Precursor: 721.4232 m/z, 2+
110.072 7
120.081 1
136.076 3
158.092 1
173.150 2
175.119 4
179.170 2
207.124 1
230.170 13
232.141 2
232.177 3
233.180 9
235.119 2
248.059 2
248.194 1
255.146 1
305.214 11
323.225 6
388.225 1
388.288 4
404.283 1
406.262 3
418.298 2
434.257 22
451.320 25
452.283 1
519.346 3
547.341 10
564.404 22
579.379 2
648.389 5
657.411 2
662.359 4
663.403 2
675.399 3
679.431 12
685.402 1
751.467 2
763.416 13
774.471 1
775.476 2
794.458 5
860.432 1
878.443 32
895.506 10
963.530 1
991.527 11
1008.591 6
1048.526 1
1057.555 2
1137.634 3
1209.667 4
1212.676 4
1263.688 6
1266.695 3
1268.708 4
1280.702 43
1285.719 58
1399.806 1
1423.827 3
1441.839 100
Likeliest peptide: (tmtpro)-EITDDIK(tmtpro) [99%]
PTMs: a TMTpro tag on the N-terminus and a TMTpro tag on K7; Theoretical neutral mass: 1440.8321 Da; Error: -0.2 ppm; Matched intensity: 57%; Protein: 2-5A-dependent ribonuclease (RNASEL, A0A9F2R021); Residues whose order the peaks leave open: none
Annotation:
110.072 7 n/a
120.081 1 n/a
136.076 3 n/a
158.092 1 n/a
173.150 2 n/a
175.119 4 n/a
179.170 2 n/a
207.124 1 n/a
230.170 13 n/a
232.141 2 n/a
232.177 3 n/a
233.180 9 n/a
235.119 2 n/a
248.059 2 n/a
248.194 1 n/a
255.146 1 n/a
305.214 11 cleaved tag
323.225 6 n/a
388.225 1 n/a
388.288 4 n/a
404.283 1 n/a
406.262 3 a1
418.298 2 n/a
434.257 22 b1
451.320 25 y1
452.283 1 n/a
519.346 3 a2
547.341 10 b2
564.404 22 y2
579.379 2 n/a
648.389 5 b3
657.411 2 n/a
662.359 4 n/a
663.403 2 n/a
675.399 3 n/a
679.431 12 y3
685.402 1 n/a
751.467 2 n/a
763.416 13 b4
774.471 1 n/a
775.476 2 n/a
794.458 5 y4
860.432 1 b5-H2O
878.443 32 b5
895.506 10 y5
963.530 1 a6
991.527 11 b6
1008.591 6 y6
1048.526 1 n/a
1057.555 2 n/a
1137.634 3 n/a
1209.667 4 n/a
1212.676 4 n/a
1263.688 6 n/a
1266.695 3 n/a
1268.708 4 n/a
1280.702 43 n/a
1285.719 58 n/a
1399.806 1 n/a
1423.827 3 n/a
1441.839 100 precursor

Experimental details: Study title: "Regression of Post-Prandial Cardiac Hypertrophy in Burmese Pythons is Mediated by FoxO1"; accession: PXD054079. In terms of species, the sample is from Python bivittatus. Recorded for this sample: material: heart ventricle tissue; mixed: pooled feeding timepoints (TMT multiplex). Proteolysis: trypsin. Recorded on Q Exactive HF-X. Multiply charged fragments may be listed at their singly charged m/z, since the data were charge-deconvoluted.